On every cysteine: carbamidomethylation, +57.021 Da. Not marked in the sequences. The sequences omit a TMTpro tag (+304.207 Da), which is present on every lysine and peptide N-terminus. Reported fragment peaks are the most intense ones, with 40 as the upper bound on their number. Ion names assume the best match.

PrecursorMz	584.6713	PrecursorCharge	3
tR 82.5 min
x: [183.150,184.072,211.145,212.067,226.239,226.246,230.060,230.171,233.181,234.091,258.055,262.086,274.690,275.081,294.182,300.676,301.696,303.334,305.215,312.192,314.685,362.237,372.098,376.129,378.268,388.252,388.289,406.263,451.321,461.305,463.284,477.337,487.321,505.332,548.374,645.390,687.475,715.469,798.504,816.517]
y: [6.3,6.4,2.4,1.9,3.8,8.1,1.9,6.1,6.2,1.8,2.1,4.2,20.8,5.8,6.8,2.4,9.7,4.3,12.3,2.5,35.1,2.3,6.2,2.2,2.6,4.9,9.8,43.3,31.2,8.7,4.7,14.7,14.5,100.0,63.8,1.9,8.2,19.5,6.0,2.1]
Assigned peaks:
m/z 183.150: internal PL-CO
m/z 211.145: internal PL
m/z 234.091: internal TC-CO
m/z 262.086: internal TC
m/z 274.690: y(2)++
m/z 275.081: internal CN
m/z 294.182: internal PLT-H2O
m/z 305.215: tag ion
m/z 312.192: internal PLT
m/z 376.129: internal TCN
m/z 378.268: a(1)+
m/z 406.263: b(1)+
m/z 451.321: y(1)+
m/z 477.337: a(2)+
m/z 487.321: b(2)-H2O+
m/z 505.332: b(2)+
m/z 548.374: y(2)+
m/z 645.390: y(3)-NH3+
m/z 687.475: a(4)+
m/z 715.469: b(4)+
m/z 798.504: b(5)-H2O+
m/z 816.517: b(5)+
Suggested sequence: TVPLTCNNPK, 99%
Modified residues: only the fixed ones; Elemental formula: C64[13C]14H132N16[15N]4O22S; Mass error: +1.4 ppm; Bond coverage: 6 of 9; Neutral mass: 1750.992 Da

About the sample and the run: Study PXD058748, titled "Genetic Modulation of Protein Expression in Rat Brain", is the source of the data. Sampled organism(s): Rattus norvegicus. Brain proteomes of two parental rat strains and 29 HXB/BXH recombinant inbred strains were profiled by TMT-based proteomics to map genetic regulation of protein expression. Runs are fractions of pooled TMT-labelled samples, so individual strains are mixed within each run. Experimental condition: material: whole brain. Enzymatic digestion was performed using trypsin. How were the spectra acquired? On Orbitrap Fusion, using HCD.